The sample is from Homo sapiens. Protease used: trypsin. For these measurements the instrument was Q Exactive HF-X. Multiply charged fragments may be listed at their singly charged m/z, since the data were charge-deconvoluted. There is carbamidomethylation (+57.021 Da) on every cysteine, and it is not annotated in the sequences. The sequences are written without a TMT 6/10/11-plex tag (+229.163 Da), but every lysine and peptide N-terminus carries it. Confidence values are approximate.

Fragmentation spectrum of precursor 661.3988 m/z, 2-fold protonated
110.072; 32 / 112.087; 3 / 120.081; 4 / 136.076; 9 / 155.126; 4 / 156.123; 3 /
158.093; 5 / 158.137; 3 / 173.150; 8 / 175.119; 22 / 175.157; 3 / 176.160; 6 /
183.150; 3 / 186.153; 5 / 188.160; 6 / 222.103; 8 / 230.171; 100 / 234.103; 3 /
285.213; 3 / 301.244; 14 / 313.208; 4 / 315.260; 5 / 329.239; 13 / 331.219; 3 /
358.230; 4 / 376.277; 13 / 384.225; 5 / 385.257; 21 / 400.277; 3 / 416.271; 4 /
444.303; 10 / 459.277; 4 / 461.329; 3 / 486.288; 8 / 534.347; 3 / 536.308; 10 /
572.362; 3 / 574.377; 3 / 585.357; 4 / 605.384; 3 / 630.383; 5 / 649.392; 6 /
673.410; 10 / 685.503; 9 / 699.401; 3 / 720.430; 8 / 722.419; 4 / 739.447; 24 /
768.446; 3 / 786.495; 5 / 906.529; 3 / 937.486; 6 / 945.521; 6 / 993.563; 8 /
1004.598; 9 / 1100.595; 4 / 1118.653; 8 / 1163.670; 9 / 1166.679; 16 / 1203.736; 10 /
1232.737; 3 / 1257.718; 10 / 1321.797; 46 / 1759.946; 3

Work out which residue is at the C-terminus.
Lysine (K)

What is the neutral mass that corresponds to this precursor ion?
Subtract 1.00728 from the m/z and multiply the result by 2: 1320.783 Da.

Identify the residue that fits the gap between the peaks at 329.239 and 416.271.
The residue matching the gap of 87.032 is serine (S), residue mass 87.032.

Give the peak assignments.
230.171 (whole tag), 1321.797 (precursor), 301.244 (a1), 329.239 (b1), 376.277 (y1), 673.410 (b5), 536.308 (y2), 993.563 (y7), 720.430 (y4), 649.392 (y3), 786.495 (b6), 416.271 (b2), 906.529 (y6)

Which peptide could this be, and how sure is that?
VSSVALCK
Certainty: confident, 99%